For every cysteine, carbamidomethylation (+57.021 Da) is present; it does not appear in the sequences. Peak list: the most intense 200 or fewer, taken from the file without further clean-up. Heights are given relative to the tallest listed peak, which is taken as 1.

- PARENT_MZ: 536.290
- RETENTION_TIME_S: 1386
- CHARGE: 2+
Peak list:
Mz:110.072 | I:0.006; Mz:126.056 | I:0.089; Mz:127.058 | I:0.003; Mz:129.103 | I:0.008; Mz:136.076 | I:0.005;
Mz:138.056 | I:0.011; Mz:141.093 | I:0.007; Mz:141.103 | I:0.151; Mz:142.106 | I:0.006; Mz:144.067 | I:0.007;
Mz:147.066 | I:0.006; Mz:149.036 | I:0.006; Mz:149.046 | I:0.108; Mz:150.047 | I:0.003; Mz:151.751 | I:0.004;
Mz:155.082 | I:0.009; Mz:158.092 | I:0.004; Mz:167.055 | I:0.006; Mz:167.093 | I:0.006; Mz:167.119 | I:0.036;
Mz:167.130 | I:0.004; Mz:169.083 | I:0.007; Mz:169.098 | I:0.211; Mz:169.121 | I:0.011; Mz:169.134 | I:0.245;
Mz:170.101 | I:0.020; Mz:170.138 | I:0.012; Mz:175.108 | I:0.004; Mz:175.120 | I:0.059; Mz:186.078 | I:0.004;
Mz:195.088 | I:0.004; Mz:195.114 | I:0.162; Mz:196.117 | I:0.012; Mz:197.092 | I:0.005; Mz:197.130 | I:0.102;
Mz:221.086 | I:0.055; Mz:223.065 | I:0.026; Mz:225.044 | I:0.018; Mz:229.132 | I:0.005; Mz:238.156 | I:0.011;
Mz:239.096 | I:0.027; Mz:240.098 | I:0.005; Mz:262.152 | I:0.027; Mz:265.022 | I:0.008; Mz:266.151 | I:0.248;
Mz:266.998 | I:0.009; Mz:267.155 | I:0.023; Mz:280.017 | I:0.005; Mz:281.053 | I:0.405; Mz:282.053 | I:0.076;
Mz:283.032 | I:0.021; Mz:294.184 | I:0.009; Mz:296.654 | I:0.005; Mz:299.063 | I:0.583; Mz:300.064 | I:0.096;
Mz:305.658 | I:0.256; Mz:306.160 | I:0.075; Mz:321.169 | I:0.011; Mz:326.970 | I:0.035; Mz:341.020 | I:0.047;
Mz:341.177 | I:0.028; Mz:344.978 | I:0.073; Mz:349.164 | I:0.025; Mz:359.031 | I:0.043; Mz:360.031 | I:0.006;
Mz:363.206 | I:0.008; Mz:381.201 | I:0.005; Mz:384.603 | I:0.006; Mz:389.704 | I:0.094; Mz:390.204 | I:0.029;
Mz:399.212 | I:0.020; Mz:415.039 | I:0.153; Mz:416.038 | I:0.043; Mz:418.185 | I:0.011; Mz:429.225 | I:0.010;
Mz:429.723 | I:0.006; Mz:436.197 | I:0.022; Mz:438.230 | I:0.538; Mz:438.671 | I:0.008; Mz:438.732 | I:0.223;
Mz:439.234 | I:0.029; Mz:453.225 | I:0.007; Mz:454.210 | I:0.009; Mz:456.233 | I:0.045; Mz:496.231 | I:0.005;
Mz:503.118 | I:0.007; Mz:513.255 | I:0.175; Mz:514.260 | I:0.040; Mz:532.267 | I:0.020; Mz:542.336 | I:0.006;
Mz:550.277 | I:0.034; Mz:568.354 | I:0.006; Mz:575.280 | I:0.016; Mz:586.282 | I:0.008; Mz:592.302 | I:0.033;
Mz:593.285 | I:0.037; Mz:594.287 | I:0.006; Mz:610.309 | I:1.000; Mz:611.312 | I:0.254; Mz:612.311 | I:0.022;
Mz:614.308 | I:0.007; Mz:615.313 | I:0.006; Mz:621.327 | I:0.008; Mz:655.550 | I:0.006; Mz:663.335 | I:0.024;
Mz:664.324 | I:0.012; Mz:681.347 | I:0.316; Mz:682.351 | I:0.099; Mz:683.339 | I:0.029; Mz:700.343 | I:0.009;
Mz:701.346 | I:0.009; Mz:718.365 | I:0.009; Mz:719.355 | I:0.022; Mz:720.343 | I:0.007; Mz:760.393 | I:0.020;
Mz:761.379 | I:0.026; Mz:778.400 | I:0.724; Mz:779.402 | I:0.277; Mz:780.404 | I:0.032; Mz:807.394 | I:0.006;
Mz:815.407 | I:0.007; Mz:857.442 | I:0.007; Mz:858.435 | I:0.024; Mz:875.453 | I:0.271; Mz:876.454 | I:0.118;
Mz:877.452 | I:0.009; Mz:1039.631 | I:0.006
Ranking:
- PVPPAPGGHSR (0.99)
Formula: C47H74N16O13
Matched intensity: 73%
Protein match: Transmembrane protein 108 (TMEM108, Q6UXF1)
Residues: 182-192
Protein's organism: Homo sapiens
Measured neutral mass: 1070.565 Da
Stretches of unproven order: P1-V2
Annotation: imm. H (110.072), int. PA-CO (141.103), int. PA-CO isotope (142.106), int. PG (155.082), y1-NH3 (158.092), int. GH-CO (167.093), int. PP-CO (167.119), int. PA (169.098), a2 (169.134), int. PA isotope (170.101), a2 isotope (170.138), y1 (175.120), int. GH (195.088), int. PP (195.114), int. PP isotope (196.117), b2 (197.130), y2 (262.152), int. PPA (266.151), int. PPA isotope (267.155), b3 (294.184), y6-H2O^2 (296.654), y6^2 (305.658), y6^2 isotope (306.160), y7^2 (341.177), int. PGGH (349.164), int. PPAP (363.206), y3-H2O (381.201), y8^2 (389.704), y8^2 isotope (390.204), y3 (399.212), y9-H2O^2 (429.225), y9-H2O^2 isotope (429.723), int. PGGHS (436.197), y9^2 (438.230), y9^2 isotope (438.732), y9^2 2nd isotope (439.234), y4 (456.233), y5-NH3 (496.231), y5 (513.255), y5 isotope (514.260), y6-H2O (592.302), y6-NH3 (593.285), y6-NH3 isotope (594.287), y6 (610.309), y6 isotope (611.312), y6 2nd isotope (612.311), y7-H2O (663.335), y7-NH3 (664.324), y7 (681.347), y7 isotope (682.351), y8-H2O (760.393), y8-NH3 (761.379), y8 (778.400), y8 isotope (779.402), y8 2nd isotope (780.404), y9-H2O (857.442), y9 (875.453), y9 isotope (876.454), y9 2nd isotope (877.452)

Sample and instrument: The material is from Homo sapiens. The peptides come from proteins digested with trypsin. Fragmentation by HCD.